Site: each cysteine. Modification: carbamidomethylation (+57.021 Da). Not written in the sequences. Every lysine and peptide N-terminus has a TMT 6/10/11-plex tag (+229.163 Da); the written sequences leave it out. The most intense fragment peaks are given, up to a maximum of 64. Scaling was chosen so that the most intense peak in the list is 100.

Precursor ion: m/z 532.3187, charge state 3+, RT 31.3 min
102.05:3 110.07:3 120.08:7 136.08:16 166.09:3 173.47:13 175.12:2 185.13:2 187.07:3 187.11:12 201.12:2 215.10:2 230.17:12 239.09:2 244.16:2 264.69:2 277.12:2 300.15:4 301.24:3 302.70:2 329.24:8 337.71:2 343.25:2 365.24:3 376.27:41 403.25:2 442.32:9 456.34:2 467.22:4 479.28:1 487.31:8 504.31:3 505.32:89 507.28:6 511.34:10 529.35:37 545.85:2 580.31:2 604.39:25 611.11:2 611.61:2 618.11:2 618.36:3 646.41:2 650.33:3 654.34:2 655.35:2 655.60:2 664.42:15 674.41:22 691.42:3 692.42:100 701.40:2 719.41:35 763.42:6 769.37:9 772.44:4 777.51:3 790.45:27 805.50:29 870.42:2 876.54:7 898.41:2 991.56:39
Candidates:
- VLSYIADVEK, 0.99
Modified residues: only the fixed ones
Formula: C68[13C]8H125N13[15N]2O21
Calculated mass: 1593.9384 Da
Error: -2.6 ppm
Species: Chaetomium thermophilum
Precursor neutral mass: 1593.934 Da
Residues whose order the peaks leave open: none
Peak identities:
102.05 3 E immonium
110.07 3 n/a
120.08 7 n/a
136.08 16 Y immonium
166.09 3 n/a
173.47 13 n/a
175.12 2 n/a
185.13 2 int(IA)
187.07 3 int(AD)
187.11 12 int(DV-CO)
201.12 2 int(LS)
215.10 2 int(DV)
230.17 12 intact tag
239.09 2 n/a
244.16 2 y2-H2O^2
264.69 2 n/a
277.12 2 n/a
300.15 4 int(IAD)
301.24 3 a1
302.70 2 y3^2
329.24 8 b1
337.71 2 n/a
343.25 2 n/a
365.24 3 n/a
376.27 41 y1
403.25 2 n/a
442.32 9 b2
456.34 2 n/a
467.22 4 n/a
479.28 1 n/a
487.31 8 y2-H2O
504.31 3 n/a
505.32 89 y2
507.28 6 n/a
511.34 10 b3-H2O
529.35 37 b3
545.85 2 n/a
580.31 2 n/a
604.39 25 y3
611.11 2 n/a
611.61 2 n/a
618.11 2 n/a
618.36 3 n/a
646.41 2 n/a
650.33 3 n/a
654.34 2 n/a
655.35 2 n/a
655.60 2 n/a
664.42 15 a4
674.41 22 b4-H2O
691.42 3 n/a
692.42 100 b4
701.40 2 y4-H2O
719.41 35 y4
763.42 6 n/a
769.37 9 n/a
772.44 4 y5-H2O
777.51 3 a5
790.45 27 y5
805.50 29 b5
870.42 2 n/a
876.54 7 b6
898.41 2 n/a
991.56 39 b7

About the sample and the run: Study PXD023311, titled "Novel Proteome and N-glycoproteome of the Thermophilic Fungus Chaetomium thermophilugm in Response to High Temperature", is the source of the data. Taxon: Thermochaetoides thermophila. Proteins were cut into peptides with trypsin. Run on Q Exactive Plus, fragmented with HCD.